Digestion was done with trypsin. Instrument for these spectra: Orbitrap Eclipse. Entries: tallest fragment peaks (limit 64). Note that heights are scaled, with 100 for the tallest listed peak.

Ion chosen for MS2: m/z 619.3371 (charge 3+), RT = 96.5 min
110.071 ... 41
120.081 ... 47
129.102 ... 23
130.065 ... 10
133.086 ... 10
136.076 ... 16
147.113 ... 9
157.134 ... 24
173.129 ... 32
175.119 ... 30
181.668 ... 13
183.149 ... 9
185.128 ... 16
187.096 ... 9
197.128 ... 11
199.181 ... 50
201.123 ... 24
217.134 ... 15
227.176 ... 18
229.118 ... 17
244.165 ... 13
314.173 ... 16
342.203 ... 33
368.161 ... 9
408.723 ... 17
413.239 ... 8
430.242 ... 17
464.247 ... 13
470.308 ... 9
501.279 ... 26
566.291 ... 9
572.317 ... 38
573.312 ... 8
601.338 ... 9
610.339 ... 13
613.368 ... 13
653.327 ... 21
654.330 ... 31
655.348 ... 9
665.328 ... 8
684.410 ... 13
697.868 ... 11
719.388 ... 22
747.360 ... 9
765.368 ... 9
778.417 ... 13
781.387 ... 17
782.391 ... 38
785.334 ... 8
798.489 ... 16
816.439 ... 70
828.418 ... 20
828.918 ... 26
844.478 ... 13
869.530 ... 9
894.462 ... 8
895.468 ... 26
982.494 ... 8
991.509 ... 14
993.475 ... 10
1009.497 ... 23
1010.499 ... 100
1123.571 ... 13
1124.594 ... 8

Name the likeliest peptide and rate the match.
ALEVVELTGQPFAASAPR
ID confidence: high

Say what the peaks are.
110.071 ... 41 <unassigned>
120.081 ... 47 <immonium F>
129.102 ... 23 <unassigned>
130.065 ... 10 <unassigned>
133.086 ... 10 <unassigned>
136.076 ... 16 <unassigned>
147.113 ... 9 <unassigned>
157.134 ... 24 <a2>
173.129 ... 32 <unassigned>
175.119 ... 30 <y1>
181.668 ... 13 <unassigned>
183.149 ... 9 <unassigned>
185.128 ... 16 <b2>
187.096 ... 9 <unassigned>
197.128 ... 11 <unassigned>
199.181 ... 50 <unassigned>
201.123 ... 24 <unassigned>
217.134 ... 15 <unassigned>
227.176 ... 18 <unassigned>
229.118 ... 17 <unassigned>
244.165 ... 13 <unassigned>
314.173 ... 16 <b3>
342.203 ... 33 <unassigned>
368.161 ... 9 <unassigned>
408.723 ... 17 <y8(2+)>
413.239 ... 8 <b4>
430.242 ... 17 <y4>
464.247 ... 13 <unassigned>
470.308 ... 9 <unassigned>
501.279 ... 26 <y5>
566.291 ... 9 <unassigned>
572.317 ... 38 <y6>
573.312 ... 8 <unassigned>
601.338 ... 9 <unassigned>
610.339 ... 13 <unassigned>
613.368 ... 13 <unassigned>
653.327 ... 21 <unassigned>
654.330 ... 31 <unassigned>
655.348 ... 9 <unassigned>
665.328 ... 8 <unassigned>
684.410 ... 13 <unassigned>
697.868 ... 11 <unassigned>
719.388 ... 22 <y7>
747.360 ... 9 <unassigned>
765.368 ... 9 <unassigned>
778.417 ... 13 <unassigned>
781.387 ... 17 <unassigned>
782.391 ... 38 <unassigned>
785.334 ... 8 <unassigned>
798.489 ... 16 <unassigned>
816.439 ... 70 <y8>
828.418 ... 20 <unassigned>
828.918 ... 26 <unassigned>
844.478 ... 13 <unassigned>
869.530 ... 9 <unassigned>
894.462 ... 8 <unassigned>
895.468 ... 26 <unassigned>
982.494 ... 8 <unassigned>
991.509 ... 14 <unassigned>
993.475 ... 10 <unassigned>
1009.497 ... 23 <unassigned>
1010.499 ... 100 <unassigned>
1123.571 ... 13 <unassigned>
1124.594 ... 8 <unassigned>
Likely also present: LLDLQSYLDR, charge 2, m/z 618.34; its peaks: b2 227.18, b3 342.20, y4 566.29, y5 653.33, y6 781.39, y8 1009.50